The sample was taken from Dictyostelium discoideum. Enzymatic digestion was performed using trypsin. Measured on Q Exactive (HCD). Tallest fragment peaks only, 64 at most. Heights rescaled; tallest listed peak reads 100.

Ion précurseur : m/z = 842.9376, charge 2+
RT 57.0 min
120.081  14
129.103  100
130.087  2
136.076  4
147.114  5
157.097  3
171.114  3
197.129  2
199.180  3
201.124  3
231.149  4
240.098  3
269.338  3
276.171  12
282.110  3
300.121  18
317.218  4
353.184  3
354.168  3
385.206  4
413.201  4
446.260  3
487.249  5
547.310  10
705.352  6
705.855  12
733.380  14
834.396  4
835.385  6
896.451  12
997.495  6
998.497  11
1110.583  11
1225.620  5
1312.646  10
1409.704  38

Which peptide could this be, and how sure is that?
FKPSDLTYWTEGLK
Estimated confidence: 0.99

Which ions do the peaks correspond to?
imm(F) = 120.081, y1-H2O = 129.103, y1-NH3 = 130.087, imm(Y) = 136.076, y1 = 147.114, int. GL = 171.114, b2 = 276.171, int. PSD-H2O = 282.110, int. PSD = 300.121, y3 = 317.218, int. PSDL = 413.201, y4 = 446.260, y5 = 547.310, y12^2+ = 705.352, y6 = 733.380, y7 = 896.451, y8 = 997.495, y9 = 1110.583, y10 = 1225.620, y11 = 1312.646, y12 = 1409.704

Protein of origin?
PH domain-containing protein DDB_G0275795 (DDB_G0275795, Q1ZXL0), residues 199 to 212.

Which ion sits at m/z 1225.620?
For m/z 1225.620, the assignment is y10: the last 10 residues (DLTYWTEGLK), charge 1+.

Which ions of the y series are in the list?
y1, y3, y4, y5, y6, y7, y8, y9, y10, y11 and y12.